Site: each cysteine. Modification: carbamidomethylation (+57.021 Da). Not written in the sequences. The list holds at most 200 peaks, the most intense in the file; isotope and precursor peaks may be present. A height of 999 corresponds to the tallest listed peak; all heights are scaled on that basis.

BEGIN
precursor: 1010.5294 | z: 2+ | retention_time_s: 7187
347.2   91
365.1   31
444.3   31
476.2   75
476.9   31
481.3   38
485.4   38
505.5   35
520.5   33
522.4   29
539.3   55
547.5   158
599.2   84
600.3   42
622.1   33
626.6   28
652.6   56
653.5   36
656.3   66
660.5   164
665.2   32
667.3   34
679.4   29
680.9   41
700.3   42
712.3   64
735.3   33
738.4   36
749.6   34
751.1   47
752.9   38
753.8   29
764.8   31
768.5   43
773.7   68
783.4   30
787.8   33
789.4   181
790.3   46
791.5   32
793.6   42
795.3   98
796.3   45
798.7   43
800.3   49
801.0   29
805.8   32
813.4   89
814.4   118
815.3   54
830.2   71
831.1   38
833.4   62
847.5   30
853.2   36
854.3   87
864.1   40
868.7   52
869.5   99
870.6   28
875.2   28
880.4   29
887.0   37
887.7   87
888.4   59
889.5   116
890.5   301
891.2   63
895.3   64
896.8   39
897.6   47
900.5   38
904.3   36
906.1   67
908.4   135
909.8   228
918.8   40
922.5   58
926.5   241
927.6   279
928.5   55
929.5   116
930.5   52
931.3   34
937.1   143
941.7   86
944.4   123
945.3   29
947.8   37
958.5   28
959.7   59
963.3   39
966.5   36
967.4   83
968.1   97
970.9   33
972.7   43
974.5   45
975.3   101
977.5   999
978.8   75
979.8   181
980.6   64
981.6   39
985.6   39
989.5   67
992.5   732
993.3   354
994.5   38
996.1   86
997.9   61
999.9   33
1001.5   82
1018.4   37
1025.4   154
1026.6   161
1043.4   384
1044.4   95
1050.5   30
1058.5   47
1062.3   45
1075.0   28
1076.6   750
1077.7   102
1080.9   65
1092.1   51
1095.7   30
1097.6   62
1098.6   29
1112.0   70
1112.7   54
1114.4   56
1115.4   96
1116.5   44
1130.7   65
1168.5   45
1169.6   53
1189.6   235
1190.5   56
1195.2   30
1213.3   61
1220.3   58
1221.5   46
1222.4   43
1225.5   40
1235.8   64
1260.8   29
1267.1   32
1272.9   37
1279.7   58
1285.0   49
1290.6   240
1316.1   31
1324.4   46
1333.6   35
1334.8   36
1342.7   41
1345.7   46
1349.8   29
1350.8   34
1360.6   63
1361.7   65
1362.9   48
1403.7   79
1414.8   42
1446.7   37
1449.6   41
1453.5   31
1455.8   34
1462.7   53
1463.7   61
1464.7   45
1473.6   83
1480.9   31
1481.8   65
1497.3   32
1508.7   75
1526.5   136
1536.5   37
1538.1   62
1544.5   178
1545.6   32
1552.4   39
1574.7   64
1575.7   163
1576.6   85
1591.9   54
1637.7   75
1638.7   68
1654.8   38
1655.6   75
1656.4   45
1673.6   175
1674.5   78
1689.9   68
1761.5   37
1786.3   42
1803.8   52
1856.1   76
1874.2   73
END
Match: ELMNELTLVSTELAESIK, probability 99%
Chemical formula: C87H150N20O32S | Cleavages seen: 12 of 17 | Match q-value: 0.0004 | Source protein: Uncharacterized protein YMR124W (YMR124W, P39523) | Protein positions: 822-839 | Protein's organism: Saccharomyces cerevisiae | Order not fixed by the main ion series: E1-L2, M3-E5, S16-K18
Fragment assignments:
- 347.2: y3 +SIK
- 476.2: y4 +E
- 660.5: y6 +LA
- 789.4: y7 +E
- 890.5: y8 +T
- 977.5: y9 +S
- 1076.6: y10 +V
- 1189.6: y11 +L
- 1290.6: y12 +T
- 1403.7: y13 +L
- 889.5: y16²⁺ +MNE
- 944.4: b8
- 1043.4: b9 +V
- 1360.6: b12 +STE
- 1473.6: b13 +L
- 1058.5: y10-H2O
- 937.1: y17-H2O²⁺
- 599.2: b5-H2O
- 712.3: b6-H2O
- 813.4: b7-H2O
- 814.4: b7-NH3
- 926.5: b8-H2O
- 1025.4: b9-H2O
- 1026.6: b9-NH3
- 1455.8: b13-H2O
- 1001.5: precursor-H2O²⁺
- 790.3: y7 13C
- 815.3: b7-NH3 13C
- 945.3: b8 13C
- 1044.4: b9 13C
- 1077.7: y10 13C
- 1190.5: y11 13C
- 1361.7: b12 13C

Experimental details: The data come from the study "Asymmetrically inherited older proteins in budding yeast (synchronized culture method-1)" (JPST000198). The sample comes from Saccharomyces cerevisiae. Sample details: material: daughter cells; treatment: alpha-factor synchronization; time: one cell cycle after G1 release; fraction: fraction 2. The digesting enzyme was trypsin. Mass spectrometer used: LTQ Orbitrap. Fragment tolerance: 0.5 m/z.